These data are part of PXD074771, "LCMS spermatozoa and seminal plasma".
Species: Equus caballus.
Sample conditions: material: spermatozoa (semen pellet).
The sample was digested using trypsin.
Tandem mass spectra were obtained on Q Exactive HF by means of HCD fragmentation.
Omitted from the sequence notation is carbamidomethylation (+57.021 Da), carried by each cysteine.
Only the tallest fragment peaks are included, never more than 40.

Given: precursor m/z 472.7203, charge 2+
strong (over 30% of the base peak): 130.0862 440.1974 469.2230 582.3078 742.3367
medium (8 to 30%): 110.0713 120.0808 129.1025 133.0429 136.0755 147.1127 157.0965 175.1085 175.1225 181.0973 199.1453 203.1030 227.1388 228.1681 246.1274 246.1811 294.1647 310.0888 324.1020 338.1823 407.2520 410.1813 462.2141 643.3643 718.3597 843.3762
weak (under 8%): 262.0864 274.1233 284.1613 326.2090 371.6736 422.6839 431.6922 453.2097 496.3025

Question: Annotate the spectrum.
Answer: imm(C(cam)) (133.0429); imm(Y) (136.0755); a2 (175.1085); b2 (203.1030); int(CI-CO) (246.1274); int(TC) (262.0864); int(CI) (274.1233); y2 (338.1823); y5²⁺ (371.6736); y3 (469.2230); y4 (582.3078); y5 (742.3367)

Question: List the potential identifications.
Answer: TTCIMYR
Chance of being right: 0.99
Other possibilities: n/a

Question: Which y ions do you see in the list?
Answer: y2, y3, y4 and y5.